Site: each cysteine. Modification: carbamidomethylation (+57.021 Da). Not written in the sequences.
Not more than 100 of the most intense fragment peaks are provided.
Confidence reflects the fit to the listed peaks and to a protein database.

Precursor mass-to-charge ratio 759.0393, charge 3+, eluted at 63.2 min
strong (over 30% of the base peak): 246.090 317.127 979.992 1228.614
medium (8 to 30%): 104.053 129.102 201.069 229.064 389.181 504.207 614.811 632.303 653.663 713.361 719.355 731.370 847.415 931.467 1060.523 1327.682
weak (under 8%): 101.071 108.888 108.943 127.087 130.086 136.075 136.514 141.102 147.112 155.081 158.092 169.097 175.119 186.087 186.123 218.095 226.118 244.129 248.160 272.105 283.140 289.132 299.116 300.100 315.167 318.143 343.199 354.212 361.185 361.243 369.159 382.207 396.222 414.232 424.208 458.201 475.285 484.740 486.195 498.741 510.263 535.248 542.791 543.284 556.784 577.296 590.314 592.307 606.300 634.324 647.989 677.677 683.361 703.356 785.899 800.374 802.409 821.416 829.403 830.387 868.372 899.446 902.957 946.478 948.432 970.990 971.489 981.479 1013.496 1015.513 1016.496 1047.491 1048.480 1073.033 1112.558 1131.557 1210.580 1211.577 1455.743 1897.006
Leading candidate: MNAPGYADKVPANVQEDNLTK (confidence 0.99)
Elemental formula: C97H155N27O34S
Explained intensity: 78%
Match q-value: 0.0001
Protein: valine--tRNA ligase (AXG93_1390s1080, A0A176W9S8)
Position in protein: 1021-1041
Annotated peaks: y1+ at 147.112, y2+ at 248.160, y3+ at 361.243, y4+ at 475.285, y5+ at 590.314, y6+ at 719.355, y7+ at 847.415, y7++ at 424.208, y8+ at 946.478, y9+ at 1060.523, y10+ at 1131.557, y11+ at 1228.614, y11++ at 614.811, y12+ at 1327.682, y14++ at 785.899, y15++ at 821.416, y16++ at 902.957, y17++ at 931.467, y18++ at 979.992, y18+++ at 653.663, y19++ at 1015.513, b2+ at 246.090, b3+ at 317.127, b9+ at 948.432, b10+ at 1047.491, y1-H2O+ at 129.102, y1-NH3+ at 130.086, y7-H2O+ at 829.403, y7-NH3+ at 830.387, y11-NH3+ at 1211.577, y11-NH3++ at 606.300, y18-H2O++ at 970.990, y18-NH3++ at 971.489, b2-NH3+ at 229.064, b3-H2O+ at 299.116, b3-NH3+ at 300.100, a2+ at 218.095, a3+ at 289.132, int. PG-CO at 127.087, int. AP-CO at 141.102, int. PG at 155.081, int. NA-CO at 158.092, int. AP at 169.097, int. NA at 186.087, int. APG at 226.118, int. DK at 244.129, int. NAP at 283.140, int. ADK at 315.167, int. PGY at 318.143, int. DKV at 343.199, int. VPAN at 382.207, int. APGY at 389.181, int. ADKV at 414.232, int. PGYAD at 504.207, int. PANVQ at 510.263, int. PGYADK at 632.303, Q immonium at 101.071, M immonium at 104.053, Y immonium at 136.075

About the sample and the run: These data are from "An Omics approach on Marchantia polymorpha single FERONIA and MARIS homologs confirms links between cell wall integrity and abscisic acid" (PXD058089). The sample was sourced from Marchantia polymorpha. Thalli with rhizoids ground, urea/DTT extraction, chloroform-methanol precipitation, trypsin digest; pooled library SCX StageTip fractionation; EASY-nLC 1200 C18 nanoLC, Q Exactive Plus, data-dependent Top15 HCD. Recorded for this sample: run type: fraction series; material: thallus with rhizoids; pooled conditions: Tak-1, Tak-2, Mpfer-1, Mpmri-1; extract: strong cation exchange fractionation; fraction: SCX fraction 6. The digestion used trypsin. Instrument: Q Exactive Plus, HCD.